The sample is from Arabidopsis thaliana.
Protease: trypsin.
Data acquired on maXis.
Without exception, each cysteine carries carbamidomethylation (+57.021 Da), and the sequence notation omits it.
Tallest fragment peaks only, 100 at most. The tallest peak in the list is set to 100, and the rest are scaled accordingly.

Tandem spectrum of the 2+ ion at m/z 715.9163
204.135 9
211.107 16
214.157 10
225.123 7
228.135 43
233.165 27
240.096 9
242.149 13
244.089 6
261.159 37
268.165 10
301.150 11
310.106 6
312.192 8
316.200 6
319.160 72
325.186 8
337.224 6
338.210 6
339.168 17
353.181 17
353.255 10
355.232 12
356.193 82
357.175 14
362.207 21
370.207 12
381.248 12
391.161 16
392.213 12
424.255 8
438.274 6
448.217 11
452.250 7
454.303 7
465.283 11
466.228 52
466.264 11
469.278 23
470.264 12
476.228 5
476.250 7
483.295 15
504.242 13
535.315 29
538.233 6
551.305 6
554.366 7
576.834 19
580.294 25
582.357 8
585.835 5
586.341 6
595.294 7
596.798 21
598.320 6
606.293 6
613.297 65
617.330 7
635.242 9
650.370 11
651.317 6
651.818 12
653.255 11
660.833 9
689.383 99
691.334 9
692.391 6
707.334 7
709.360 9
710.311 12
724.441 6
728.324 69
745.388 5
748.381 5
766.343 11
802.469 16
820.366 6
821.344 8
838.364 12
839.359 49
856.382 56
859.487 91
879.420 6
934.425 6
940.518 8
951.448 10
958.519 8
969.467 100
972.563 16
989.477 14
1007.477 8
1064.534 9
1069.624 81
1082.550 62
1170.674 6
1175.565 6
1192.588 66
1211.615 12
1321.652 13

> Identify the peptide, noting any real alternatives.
{"LFTPIGLPSLTGSK": "99%"}

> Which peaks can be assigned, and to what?
392.21,y4
689.38,y7
802.47,y8
859.49,y9
972.56,y10
1069.62,y11
535.32,y11²⁺
1170.67,y12
585.84,y12²⁺
261.16,b2
362.21,b3
576.83,y12-H2O²⁺
650.37,y13-H2O²⁺
724.44,b7-H2O
233.17,a2
268.17,int(PIG)
312.19,int(TPI)
381.25,int(PIGL)
586.34,y12²⁺ isotope

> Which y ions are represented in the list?
y4, y7, y8, y9, y10, y11 and y12.

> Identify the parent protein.
Protein misato homolog 1 (At4g37190, A0A654FWA6), residues 281 to 294 (not unique: other genes encoding it, 3).

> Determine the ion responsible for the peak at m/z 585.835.
Peak m/z 585.835 -> y12²⁺: the last 12 residues (TPIGLPSLTGSK), charge 2+.

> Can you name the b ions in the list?
b2 and b3.